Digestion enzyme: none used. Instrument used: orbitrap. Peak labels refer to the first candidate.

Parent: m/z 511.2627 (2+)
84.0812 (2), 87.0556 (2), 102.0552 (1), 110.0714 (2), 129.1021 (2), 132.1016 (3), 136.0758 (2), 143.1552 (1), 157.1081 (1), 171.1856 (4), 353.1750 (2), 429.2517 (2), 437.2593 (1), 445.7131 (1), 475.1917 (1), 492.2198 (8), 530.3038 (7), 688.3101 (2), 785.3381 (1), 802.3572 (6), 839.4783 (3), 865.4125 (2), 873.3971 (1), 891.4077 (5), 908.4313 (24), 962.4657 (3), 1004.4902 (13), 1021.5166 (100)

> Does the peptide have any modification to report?
No modification to report.

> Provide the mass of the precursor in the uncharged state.
Take the m/z, subtract 1.00728, multiply what remains by 2, and you get 1020.511 Da.

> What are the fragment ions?
1021.5166 is parent, 492.2198 is b4, 530.3038 is y5, 802.3572 is b7-NH3, 132.1016 is y1, 865.4125 is y8, 136.0758 is imm(Y), 87.0556 is imm(N), 353.1750 is b6++, 688.3101 is b6-NH3, 475.1917 is b4-NH3, 873.3971 is b8-NH3, 445.7131 is b8++

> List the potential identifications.
RGYDGRNAL
Estimated probability: 99%

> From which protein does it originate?
Ankyrin repeat domain-containing protein 50 (ANKRD50, Q9ULJ7), residues 909 to 917.

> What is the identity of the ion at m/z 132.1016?
mz=132.1016; ion=y1; description=the last residue (L), charge 1+